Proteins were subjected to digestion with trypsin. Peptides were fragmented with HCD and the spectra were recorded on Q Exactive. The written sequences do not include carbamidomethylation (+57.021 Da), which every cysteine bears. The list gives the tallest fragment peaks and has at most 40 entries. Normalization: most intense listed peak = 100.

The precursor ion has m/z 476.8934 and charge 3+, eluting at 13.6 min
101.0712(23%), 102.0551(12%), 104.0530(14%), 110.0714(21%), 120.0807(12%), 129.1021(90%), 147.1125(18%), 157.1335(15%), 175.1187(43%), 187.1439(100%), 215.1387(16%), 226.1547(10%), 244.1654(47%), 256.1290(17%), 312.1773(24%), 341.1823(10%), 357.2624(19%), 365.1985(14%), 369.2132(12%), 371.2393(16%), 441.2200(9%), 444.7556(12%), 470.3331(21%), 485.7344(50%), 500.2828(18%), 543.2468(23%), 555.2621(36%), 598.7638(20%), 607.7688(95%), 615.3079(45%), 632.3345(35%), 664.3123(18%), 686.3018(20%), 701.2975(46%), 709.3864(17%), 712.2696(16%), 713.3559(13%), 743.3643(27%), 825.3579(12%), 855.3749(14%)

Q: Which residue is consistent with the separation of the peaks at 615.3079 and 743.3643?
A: A difference of 128.0564 is observed; it matches glutamine (Q), residue mass 128.0586.

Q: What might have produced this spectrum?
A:
#1 RTLEDQMNEHR 99%

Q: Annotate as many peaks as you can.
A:
| m/z | ion |
|---|---|
| 101.0712 | imm Q |
| 102.0551 | imm E |
| 104.0530 | imm M |
| 110.0714 | imm H |
| 175.1187 | y1 |
| 312.1773 | y2 |
| 371.2393 | b3 |
| 441.2200 | y3 |
| 500.2828 | b4 |
| 555.2621 | y4 |
| 615.3079 | b5 |
| 686.3018 | y5 |
| 743.3643 | b6 |